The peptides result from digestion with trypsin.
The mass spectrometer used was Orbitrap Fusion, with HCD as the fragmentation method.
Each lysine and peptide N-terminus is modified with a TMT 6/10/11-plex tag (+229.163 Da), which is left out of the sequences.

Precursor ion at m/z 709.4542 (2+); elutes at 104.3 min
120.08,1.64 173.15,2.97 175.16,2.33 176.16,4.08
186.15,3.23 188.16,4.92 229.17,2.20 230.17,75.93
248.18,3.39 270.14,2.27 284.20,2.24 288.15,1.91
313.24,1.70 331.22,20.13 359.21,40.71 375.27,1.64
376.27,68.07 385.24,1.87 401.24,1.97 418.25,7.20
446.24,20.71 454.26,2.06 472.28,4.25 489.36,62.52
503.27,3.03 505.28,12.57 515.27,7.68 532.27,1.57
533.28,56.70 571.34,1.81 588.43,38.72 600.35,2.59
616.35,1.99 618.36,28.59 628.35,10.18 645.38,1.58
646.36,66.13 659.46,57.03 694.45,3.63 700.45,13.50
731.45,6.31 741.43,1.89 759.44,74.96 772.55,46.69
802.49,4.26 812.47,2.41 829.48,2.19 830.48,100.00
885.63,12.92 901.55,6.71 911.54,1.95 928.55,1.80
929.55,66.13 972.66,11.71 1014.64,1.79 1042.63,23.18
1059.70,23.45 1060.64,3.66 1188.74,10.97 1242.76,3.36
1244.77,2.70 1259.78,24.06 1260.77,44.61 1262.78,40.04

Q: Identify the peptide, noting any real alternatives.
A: ESSILAVLK
Confidence in the match: 99%

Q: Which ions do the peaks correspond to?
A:
830.48,b6
230.17,tag ion
759.44,b5
376.27,y1
646.36,b4
929.55,b7
489.36,y2
659.46,y4
533.28,b3
772.55,y5
359.21,b1
588.43,y3
618.36,a4
1059.70,y8
1042.63,b8
446.24,b2
331.22,a1
700.45,prec-H2O 2+
885.63,y6
505.28,a3
972.66,y7
628.35,b4-H2O
515.27,b3-H2O
418.25,a2
901.55,a7
731.45,a5
802.49,a6
812.47,b6-H2O
270.14,int(SSI-H2O)
284.20,int(LAV)
401.24,int(SSIL)
911.54,b7-H2O
288.15,int(SSI)
741.43,b5-H2O
385.24,int(SILA)
1014.64,a8

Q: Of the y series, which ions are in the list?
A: y1, y2, y3, y4, y5, y6, y7 and y8.

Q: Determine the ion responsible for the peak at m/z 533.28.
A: That's b3 at m/z 533.28, in other words the first 3 residues (ESS), charge 1+.

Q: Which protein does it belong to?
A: AP-2 complex subunit alpha (AP-2alpha, P91926), residues 609 to 617 (shared; other genes: 1).

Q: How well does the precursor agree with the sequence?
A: That is an error of -1.3 ppm, since the calculated m/z is 709.4552.